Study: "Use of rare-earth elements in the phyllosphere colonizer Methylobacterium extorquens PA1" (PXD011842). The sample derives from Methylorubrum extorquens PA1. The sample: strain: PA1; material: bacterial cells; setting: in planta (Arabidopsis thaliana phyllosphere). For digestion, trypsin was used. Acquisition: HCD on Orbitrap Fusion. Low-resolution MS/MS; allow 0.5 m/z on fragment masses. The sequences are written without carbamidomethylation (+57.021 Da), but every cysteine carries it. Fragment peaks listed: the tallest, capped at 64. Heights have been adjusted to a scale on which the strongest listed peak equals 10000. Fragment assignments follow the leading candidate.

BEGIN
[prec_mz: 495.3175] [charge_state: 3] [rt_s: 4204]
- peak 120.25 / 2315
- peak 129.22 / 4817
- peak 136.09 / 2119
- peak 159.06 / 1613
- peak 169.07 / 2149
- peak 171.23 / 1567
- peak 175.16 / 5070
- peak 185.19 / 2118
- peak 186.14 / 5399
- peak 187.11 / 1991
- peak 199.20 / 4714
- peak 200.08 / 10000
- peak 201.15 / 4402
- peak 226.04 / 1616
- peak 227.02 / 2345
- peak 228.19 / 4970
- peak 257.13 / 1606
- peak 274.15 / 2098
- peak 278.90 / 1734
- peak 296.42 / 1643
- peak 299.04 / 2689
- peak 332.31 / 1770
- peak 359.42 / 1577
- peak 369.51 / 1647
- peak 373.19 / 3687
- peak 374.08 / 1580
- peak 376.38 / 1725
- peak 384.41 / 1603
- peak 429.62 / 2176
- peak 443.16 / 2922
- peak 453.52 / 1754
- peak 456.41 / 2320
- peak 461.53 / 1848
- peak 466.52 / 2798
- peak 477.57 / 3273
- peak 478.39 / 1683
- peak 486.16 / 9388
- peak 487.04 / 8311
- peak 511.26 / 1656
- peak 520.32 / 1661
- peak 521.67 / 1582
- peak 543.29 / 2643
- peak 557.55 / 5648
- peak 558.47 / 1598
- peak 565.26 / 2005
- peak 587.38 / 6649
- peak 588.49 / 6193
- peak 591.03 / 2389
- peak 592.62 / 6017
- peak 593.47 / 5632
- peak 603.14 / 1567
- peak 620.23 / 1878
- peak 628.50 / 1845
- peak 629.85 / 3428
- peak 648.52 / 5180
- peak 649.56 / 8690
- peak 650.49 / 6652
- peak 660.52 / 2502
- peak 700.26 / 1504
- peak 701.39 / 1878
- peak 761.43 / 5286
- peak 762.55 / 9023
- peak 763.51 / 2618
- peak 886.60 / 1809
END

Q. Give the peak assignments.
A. immonium F (120.25), y1+ (175.16), a2+ (199.20), b2+ or b4++ (227.02), y2-NH3+ (257.13), y2+ (274.15), y3+ (373.19), y8++ (443.16), y4+ (486.16), y10++ (565.26), y5+ (587.38), y11++ (629.85), y6+ (700.26)

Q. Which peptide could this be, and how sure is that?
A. ILKPFANLTIVVR, almost certain

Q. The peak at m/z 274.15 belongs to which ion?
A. Ion: y2+. m/z: 274.15. Corresponds to the last 2 residues (VR), charge 1+.

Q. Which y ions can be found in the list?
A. y1, y2, y3, y4, y5, y6, y8, y10 and y11.